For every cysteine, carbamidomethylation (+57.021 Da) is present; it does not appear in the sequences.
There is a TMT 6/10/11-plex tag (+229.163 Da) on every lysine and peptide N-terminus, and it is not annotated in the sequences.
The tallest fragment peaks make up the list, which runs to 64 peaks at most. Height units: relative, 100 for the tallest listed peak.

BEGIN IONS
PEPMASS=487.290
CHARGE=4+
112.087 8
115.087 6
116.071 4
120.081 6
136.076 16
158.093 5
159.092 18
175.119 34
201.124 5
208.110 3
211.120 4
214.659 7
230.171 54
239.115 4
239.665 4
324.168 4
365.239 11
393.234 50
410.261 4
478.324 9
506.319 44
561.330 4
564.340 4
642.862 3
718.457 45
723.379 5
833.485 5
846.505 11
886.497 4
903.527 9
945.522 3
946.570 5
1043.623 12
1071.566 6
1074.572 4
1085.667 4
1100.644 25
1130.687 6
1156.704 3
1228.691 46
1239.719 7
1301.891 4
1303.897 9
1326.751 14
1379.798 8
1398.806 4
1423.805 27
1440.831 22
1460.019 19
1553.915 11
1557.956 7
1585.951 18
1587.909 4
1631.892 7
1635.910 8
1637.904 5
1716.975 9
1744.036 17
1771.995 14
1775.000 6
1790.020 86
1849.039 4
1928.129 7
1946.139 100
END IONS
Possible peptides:
  YIPSRGPLDKWR, 0.99
PTMs: only the fixed ones; Intensity explained: 67%; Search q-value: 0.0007; Protein match: Large ribosomal subunit protein uL16 (RPL10, P27635); Location: 199-210; Taxon: Homo sapiens; Measured neutral mass: 1945.131 Da; Stretches of unproven order: P3-R5
Peak identities: 112.087 -> imm(R-NH3), 136.076 -> imm(Y), 158.093 -> y1-NH3, 159.092 -> imm(W), 175.119 -> y1, 230.171 -> whole tag, 365.239 -> a1, 393.234 -> b1, 478.324 -> a2, 506.319 -> b2, 718.457 -> y3, 833.485 -> y4, 846.505 -> b5, 886.497 -> b6-NH3, 903.527 -> b6, 946.570 -> y5, 1043.623 -> y6, 1100.644 -> y7, 1228.691 -> b9, 1239.719 -> y8-NH3, 1326.751 -> y9-NH3, 1423.805 -> y10-NH3, 1440.831 -> y10, 1553.915 -> y11, 1557.956 -> a10, 1585.951 -> b10, 1946.139 -> precursor

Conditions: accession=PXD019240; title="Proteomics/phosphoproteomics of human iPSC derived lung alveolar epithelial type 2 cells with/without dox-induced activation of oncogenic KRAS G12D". The sample comes from Homo sapiens. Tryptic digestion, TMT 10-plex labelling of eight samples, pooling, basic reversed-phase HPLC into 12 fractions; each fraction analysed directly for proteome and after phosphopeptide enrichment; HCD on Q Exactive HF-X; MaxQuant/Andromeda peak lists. Experimental condition: strain: iPSC line with NKX2-1 GFP and SFTPC tdTomato reporters; material: iPSC-derived alveolar epithelial type 2 cells; genotype: doxycycline-inducible KRAS G12D in AAVS1; extract: whole proteome; tmt mix: doxycycline vs vehicle. Enzyme: trypsin. MS used: Q Exactive HF-X. Processing: isotope clusters collapsed and converted to charge 1; other peaks left as measured.